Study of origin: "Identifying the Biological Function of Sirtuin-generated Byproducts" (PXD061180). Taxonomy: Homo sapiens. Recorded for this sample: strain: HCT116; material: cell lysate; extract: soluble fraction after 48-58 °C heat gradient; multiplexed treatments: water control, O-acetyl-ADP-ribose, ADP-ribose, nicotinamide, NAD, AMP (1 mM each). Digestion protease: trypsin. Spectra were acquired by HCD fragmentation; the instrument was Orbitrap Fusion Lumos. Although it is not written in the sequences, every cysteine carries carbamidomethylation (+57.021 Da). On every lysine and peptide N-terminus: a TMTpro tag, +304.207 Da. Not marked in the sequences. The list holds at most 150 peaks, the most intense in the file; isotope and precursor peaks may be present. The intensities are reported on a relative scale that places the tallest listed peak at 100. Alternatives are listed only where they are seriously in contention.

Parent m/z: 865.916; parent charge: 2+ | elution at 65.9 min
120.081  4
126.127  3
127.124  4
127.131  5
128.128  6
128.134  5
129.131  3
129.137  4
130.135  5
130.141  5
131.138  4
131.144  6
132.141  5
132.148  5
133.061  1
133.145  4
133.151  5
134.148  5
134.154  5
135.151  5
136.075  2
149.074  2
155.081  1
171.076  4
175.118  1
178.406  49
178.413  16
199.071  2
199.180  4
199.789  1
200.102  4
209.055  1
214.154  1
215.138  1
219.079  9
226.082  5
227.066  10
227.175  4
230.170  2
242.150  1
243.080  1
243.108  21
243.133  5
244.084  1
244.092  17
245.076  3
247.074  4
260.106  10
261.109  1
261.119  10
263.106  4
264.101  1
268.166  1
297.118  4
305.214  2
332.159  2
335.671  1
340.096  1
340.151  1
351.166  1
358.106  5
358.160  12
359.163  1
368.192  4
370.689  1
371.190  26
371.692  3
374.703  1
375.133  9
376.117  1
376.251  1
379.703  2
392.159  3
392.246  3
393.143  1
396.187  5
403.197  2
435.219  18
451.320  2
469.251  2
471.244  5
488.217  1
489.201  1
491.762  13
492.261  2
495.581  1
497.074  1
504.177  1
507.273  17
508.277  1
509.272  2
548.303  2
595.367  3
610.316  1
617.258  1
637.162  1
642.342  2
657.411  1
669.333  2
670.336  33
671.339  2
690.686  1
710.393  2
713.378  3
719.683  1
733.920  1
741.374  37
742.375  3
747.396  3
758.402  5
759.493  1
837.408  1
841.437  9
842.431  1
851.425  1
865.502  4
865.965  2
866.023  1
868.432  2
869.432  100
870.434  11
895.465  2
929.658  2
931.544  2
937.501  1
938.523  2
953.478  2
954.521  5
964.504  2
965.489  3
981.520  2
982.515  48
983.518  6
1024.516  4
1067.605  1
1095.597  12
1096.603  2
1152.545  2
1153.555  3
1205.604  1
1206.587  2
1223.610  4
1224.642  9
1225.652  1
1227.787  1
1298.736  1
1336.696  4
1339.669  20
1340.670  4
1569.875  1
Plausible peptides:
  SDYAQLLEDMQN [very strong, 99%]
Modifications: only the fixed ones | Matched intensity: 68% | Backbone bonds with an ion: 10 of 11 | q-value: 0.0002 | Protein match: V-type proton ATPase catalytic subunit A (ATP6V1A, P38606) | Organism: Homo sapiens | Neutral mass: 1729.817 Da | Termini: one end was not made by the enzyme
Fragment matches:
126.127 → tag reporter
127.124 → tag reporter
127.131 → tag reporter
128.128 → tag reporter
128.134 → tag reporter
129.131 → tag reporter
129.137 → tag reporter
130.135 → tag reporter
130.141 → tag reporter
131.138 → tag reporter
131.144 → tag reporter
132.141 → tag reporter
132.148 → tag reporter
133.145 → tag reporter
133.151 → tag reporter
134.148 → tag reporter
134.154 → tag reporter
135.151 → tag reporter
136.075 → Imm-Y
199.180 → internal LL-CO
200.102 → internal AQ
214.154 → internal QL-CO
215.138 → internal LE-CO
219.079 → internal DM-CO
227.066 → internal ED-H2O
227.175 → internal LL
242.150 → internal QL
243.108 → y2-H2O
243.133 → internal LE
244.092 → y2-NH3
245.076 → internal ED
247.074 → internal DM
260.106 → internal MQ
261.109 → internal MQ iso1
261.119 → y2
305.214 → intact tag
340.151 → internal LED-H2O
358.106 → internal EDM-H2O
358.160 → internal LED
359.163 → internal LED iso1
375.133 → y3-NH3
376.117 → internal EDM
392.159 → y3
392.246 → b1
471.244 → internal LLED
489.201 → internal LEDM
504.177 → internal EDMQ
507.273 → b2
508.277 → b2 iso1
642.342 → a3
670.336 → b3
671.339 → b3 iso1
713.378 → a4
741.374 → b4
742.375 → b4 iso1
841.437 → a5
851.425 → b5-H2O
869.432 → b5
870.434 → b5 iso1
954.521 → a6
964.504 → b6-H2O
965.489 → b6-NH3
982.515 → b6
983.518 → b6 iso1
1067.605 → a7
1095.597 → b7
1096.603 → b7 iso1
1224.642 → b8
1225.652 → b8 iso1
1339.669 → b9
1340.670 → b9 iso1